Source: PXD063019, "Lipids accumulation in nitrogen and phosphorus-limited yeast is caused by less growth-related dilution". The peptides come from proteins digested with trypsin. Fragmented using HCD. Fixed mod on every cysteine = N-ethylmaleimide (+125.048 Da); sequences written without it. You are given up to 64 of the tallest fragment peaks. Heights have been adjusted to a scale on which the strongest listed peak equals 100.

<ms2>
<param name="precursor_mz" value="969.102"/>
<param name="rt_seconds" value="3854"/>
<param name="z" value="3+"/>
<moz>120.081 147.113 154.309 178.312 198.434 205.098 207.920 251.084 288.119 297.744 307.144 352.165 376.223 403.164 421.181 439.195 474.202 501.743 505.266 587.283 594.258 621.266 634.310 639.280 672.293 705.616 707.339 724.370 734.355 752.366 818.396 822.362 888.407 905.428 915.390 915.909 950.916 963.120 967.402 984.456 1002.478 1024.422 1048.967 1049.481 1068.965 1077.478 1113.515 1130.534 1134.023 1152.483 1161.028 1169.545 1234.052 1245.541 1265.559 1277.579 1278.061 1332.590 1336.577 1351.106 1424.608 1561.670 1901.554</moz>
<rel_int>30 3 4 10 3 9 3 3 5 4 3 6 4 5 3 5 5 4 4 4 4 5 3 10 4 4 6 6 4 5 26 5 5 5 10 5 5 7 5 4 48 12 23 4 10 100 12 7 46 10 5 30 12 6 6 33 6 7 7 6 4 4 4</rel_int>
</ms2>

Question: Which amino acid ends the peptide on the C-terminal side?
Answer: Lysine, written K.

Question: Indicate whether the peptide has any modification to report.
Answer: No, nothing to report.

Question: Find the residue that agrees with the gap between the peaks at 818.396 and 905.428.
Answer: Observed 87.032, residue mass 87.032, matched to serine (S).

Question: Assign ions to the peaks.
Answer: y1 +K (147.11) | y3 +TQ (376.22) | y4 +E (505.27) | y5 +E (634.31) | y7 +PS (818.40) | y8 +S (905.43) | y9 +P (1002.48) | y9^2 (501.74) | y10 +Q (1130.53) | y11 +D (1245.54) | y12 +S (1332.59) | y14 +ND (1561.67) | y16^2 +HM (915.39) | y17^2 +A (950.92) | y19^2 +PV (1048.97) | y20^2 +G (1077.48) | y21^2 +I (1134.02) | y22^2 +A (1169.55) | y23^2 +E (1234.05) | y24^2 +S (1277.58) | y25^2 +F (1351.11) | b2 +FG (205.10) | b3 +F (352.17) | b4 +S (439.20) | b6 +EA (639.28) | b7 +I (752.37) | b24^2 (1265.56) | y8-17 (888.41) | y9-18 (984.46) | y10-17 (1113.52) | y20-17^2 (1068.97) | y22-17^2 (1161.03) | b4-18 (421.18) | b6-18 (621.27) | b7-18 (734.36) | b16-17^2 (822.36) | a7 (724.37) | int. SEA (288.12) | immonium F (120.08)

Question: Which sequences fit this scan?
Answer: FGFSEAIGPVAHMNDSDQPSPSEETQK
Confidence in the match: 99%

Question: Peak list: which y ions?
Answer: y1, y3, y4, y5, y7, y8, y9, y10, y11, y12, y14, y16, y17, y19, y20, y21, y22, y23, y24 and y25.

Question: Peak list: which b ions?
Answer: b2, b3, b4, b6, b7 and b24.